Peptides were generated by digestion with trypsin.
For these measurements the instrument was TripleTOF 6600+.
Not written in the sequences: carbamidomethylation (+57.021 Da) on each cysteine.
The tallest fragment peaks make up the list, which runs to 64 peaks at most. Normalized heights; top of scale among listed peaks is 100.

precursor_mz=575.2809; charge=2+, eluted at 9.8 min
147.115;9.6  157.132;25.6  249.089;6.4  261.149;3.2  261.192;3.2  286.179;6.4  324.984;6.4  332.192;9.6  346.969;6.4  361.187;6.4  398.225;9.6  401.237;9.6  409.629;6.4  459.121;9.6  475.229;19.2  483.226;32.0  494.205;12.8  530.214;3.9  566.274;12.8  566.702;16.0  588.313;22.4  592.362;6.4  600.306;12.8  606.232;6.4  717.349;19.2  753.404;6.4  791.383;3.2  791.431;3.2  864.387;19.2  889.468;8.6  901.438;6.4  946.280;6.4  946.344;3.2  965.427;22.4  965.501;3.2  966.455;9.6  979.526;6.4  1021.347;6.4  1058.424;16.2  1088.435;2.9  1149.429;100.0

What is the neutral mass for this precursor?
The neutral mass is 1148.547 Da, from (m/z − 1.00728) × 2.

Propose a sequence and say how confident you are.
#1 AITM(+15.99)EINEGR	99%

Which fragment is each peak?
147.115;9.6 [unassigned]  157.132;25.6 [a2]  249.089;6.4 [unassigned]  261.149;3.2 [unassigned]  261.192;3.2 [unassigned]  286.179;6.4 [b3]  324.984;6.4 [unassigned]  332.192;9.6 [unassigned]  346.969;6.4 [unassigned]  361.187;6.4 [y3]  398.225;9.6 [unassigned]  401.237;9.6 [unassigned]  409.629;6.4 [unassigned]  459.121;9.6 [unassigned]  475.229;19.2 [y4]  483.226;32.0 [y8^2]  494.205;12.8 [unassigned]  530.214;3.9 [unassigned]  566.274;12.8 [precursor-18^2]  566.702;16.0 [unassigned]  588.313;22.4 [y5]  592.362;6.4 [unassigned]  600.306;12.8 [unassigned]  606.232;6.4 [unassigned]  717.349;19.2 [y6]  753.404;6.4 [unassigned]  791.383;3.2 [unassigned]  791.431;3.2 [unassigned]  864.387;19.2 [y7]  889.468;8.6 [unassigned]  901.438;6.4 [y8-64]  946.280;6.4 [unassigned]  946.344;3.2 [unassigned]  965.427;22.4 [y8]  965.501;3.2 [unassigned]  966.455;9.6 [unassigned]  979.526;6.4 [unassigned]  1021.347;6.4 [unassigned]  1058.424;16.2 [unassigned]  1088.435;2.9 [unassigned]  1149.429;100.0 [unassigned]

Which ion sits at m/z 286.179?
The peak at m/z 286.179 is assigned to b3, which represents the first 3 residues (AIT), charge 1+.

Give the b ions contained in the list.
b3.

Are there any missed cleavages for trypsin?
No.